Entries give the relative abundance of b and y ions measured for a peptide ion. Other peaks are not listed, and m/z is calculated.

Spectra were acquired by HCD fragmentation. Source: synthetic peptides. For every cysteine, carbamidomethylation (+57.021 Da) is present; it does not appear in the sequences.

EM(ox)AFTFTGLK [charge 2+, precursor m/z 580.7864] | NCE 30
147.1128/48 (y1)
260.1969/11 (y2)
277.0853/19 (b2)
317.2183/22 (y3)
348.1224/8 (b3)
407.2289/5 (y7^2)
418.2660/35 (y4)
516.2651/6 (y9^2)
565.3344/38 (y5)
666.3821/91 (y6)
813.4505/61 (y7)
884.4876/100 (y8)

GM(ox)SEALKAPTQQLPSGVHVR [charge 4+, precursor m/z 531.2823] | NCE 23
175.1190/1 (y1)
205.0641/36 (b2)
206.1268/2 (y3^2)
274.1874/1 (y2)
292.0962/9 (b3)
327.6877/1 (y6^2)
374.2122/1 (y10^3)
376.2141/55 (y7^2)
402.6996/1 (b8^2)
411.2463/4 (y3)
421.1388/6 (b4)
432.7561/9 (y8^2)
440.2457/9 (y12^3)
463.9247/6 (y13^3)
492.1759/3 (b5)
496.7854/7 (y9^2)
501.7499/2 (b10^2)
506.6231/15 (y14^3)
544.3177/15 (y15^3)
560.8147/3 (y10^2)
565.7792/3 (b11^2)
567.3362/5 (y5)
567.9968/29 (y16^3)
605.2599/3 (b6)
611.0110/13 (y17^3)
611.3386/16 (y11^2)
629.8085/13 (b12^2)
640.0217/84 (y18^3)
654.3682/11 (y6)
659.8649/10 (y12^2)
686.3505/3 (b13^2)
695.3835/8 (y13^2)
751.4210/100 (y7)
759.4310/2 (y14^2)
804.3920/4 (b8)
815.9730/2 (y15^2)
851.4916/6 (y16^2)
864.5050/5 (y8)
992.5636/3 (y9)
1130.5510/1 (b11)

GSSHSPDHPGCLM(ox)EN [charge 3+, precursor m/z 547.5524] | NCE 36
133.0608/62 (y1)
145.0608/5 (b2)
262.1034/5 (y2)
369.1517/18 (b4)
403.1648/13 (b8^2)
451.6912/4 (b9^2)
456.1837/29 (b5)
480.2019/15 (b10^2)
560.2172/100 (b11^2)
616.7593/38 (b12^2)
668.2634/13 (b7)
690.2770/8 (b13^2)
805.3223/33 (b8)

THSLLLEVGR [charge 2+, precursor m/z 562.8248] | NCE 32
175.1190/3 (y1)
232.1404/3 (y2)
239.1139/83 (b2)
326.1459/16 (b3)
331.2088/10 (y3)
439.2299/5 (b4)
460.2514/8 (y4)
512.3009/24 (y9^2)
552.3140/5 (b5)
573.3355/20 (y5)
665.3981/1 (b6)
686.4196/22 (y6)
794.4407/1 (b7)
799.5036/28 (y7)
886.5356/100 (y8)
893.5091/1 (b8)
950.5306/1 (b9)
1023.5945/1 (y9)

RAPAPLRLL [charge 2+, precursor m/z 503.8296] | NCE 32
132.1019/9 (y1)
228.1455/29 (b2)
245.1860/17 (y2)
247.1477/17 (b5^2)
306.2156/6 (y5^2)
381.7403/100 (b7^2)
390.2605/17 (y7^2)
396.2354/64 (b4)
401.2871/3 (y3)
438.2823/18 (b8^2)
493.2881/2 (b5)
606.3722/27 (b6)
611.4239/28 (y5)
682.4610/11 (y6)
762.4733/4 (b7)
779.5138/99 (y7)
850.5509/58 (y8)

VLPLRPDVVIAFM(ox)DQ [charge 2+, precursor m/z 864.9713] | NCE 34
147.0764/13 (y1)
213.1598/22 (b2)
262.1034/19 (y2)
310.2125/4 (b3)
409.1388/39 (y3)
445.7766/27 (b8^2)
495.3108/14 (b9^2)
551.8528/12 (b10^2)
556.2072/19 (y4)
579.3977/24 (b5)
587.3713/9 (b11^2)
627.2443/5 (y5)
740.3284/3 (y6)
791.4774/51 (b7)
890.5458/84 (b8)
989.6143/97 (b9)
1102.6982/98 (b10)
1173.7354/100 (b11)
1320.8038/46 (b12)
1467.8392/5 (b13)
1516.7828/13 (y13)
1582.8662/2 (b14)

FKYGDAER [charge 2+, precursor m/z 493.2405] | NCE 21
175.1190/3 (y1)
276.1707/51 (b2)
304.1616/1 (y2)
355.6588/1 (y6^2)
375.1987/7 (y3)
419.7063/22 (y7^2)
439.2340/10 (b3)
490.2256/3 (y4)
496.2554/1 (b4)
547.2471/22 (y5)
611.2824/4 (b5)
682.3195/1 (b6)
710.3104/100 (y6)
811.3621/1 (b7)
838.4053/1 (y7)

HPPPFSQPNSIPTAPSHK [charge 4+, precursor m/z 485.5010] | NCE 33
147.1128/70 (y1)
235.1190/53 (b2)
284.1642/18 (y8^3)
284.1717/18 (y2)
332.1661/66 (b6^2)
332.1717/66 (b3)
369.2007/26 (y7^2)
429.2245/22 (b4)
468.2565/53 (y4)
469.2587/9 (y9^2)
526.2802/6 (y10^2)
539.2936/27 (y5)
574.8066/7 (y11^2)
576.2929/48 (b5)
640.3413/27 (y6)
650.3276/20 (b12^2)
663.3250/21 (b6)
737.3940/100 (y7)
791.3835/18 (b7)
937.5101/7 (y9)

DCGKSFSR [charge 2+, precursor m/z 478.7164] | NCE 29
175.1190/12 (y1)
276.0649/23 (b2)
341.1876/5 (y6^2)
409.2194/6 (y3)
421.2029/100 (y7^2)
496.2514/65 (y4)
624.3464/9 (y5)
681.3679/78 (y6)